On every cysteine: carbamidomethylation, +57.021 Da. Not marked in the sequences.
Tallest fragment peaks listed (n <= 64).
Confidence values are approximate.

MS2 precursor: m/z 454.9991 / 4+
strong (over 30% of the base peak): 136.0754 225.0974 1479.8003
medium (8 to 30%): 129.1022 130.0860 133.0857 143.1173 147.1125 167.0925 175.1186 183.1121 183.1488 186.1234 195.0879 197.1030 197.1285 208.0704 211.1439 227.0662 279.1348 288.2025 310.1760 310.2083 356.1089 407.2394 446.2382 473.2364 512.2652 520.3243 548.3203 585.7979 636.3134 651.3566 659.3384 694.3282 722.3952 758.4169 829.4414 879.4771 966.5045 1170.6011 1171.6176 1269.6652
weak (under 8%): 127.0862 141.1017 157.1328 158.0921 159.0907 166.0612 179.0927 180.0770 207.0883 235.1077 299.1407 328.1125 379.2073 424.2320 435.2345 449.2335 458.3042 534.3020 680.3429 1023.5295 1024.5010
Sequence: ISHPIVFGHAVSVYYK
How sure: secure, 99%
PTMs: none; Elemental formula: C88H129N21O21; Calculated monoisotopic mass: 1815.9672 Da; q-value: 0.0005; Observed mass: 1815.967 Da; Order not shown by the fragments: I1-H3, S12-V13
Fragment annotation:
129.1022 → y(1)-H2O
130.0860 → y(1)-NH3
136.0754 → immonium Y
147.1125 → y(1)
183.1121 → b(2)-H2O
310.1760 → y(2)
407.2394 → a(4)
435.2345 → b(4)
473.2364 → y(3)
512.2652 → y(9)++
520.3243 → a(5)
548.3203 → b(5)
585.7979 → y(10)++
651.3566 → int. PIVFGH
659.3384 → y(5)
758.4169 → y(6)
829.4414 → y(7)
966.5045 → y(8)
1023.5295 → y(9)
1170.6011 → y(10)
1269.6652 → y(11)
1479.8003 → y(13)

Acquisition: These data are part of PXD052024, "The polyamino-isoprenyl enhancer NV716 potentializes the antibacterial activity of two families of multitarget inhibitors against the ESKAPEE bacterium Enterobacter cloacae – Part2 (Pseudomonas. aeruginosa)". Organism: Pseudomonas aeruginosa BWHPSA046. Sample details: strain: PAO1; material: total cell lysate; extract: streptavidin enrichment of desthiobiotin-clicked proteins. The peptides come from proteins digested with trypsin. Spectrometer: Q Exactive Plus. Fragment peaks have been charge-reduced to 1+ wherever their charge could be determined.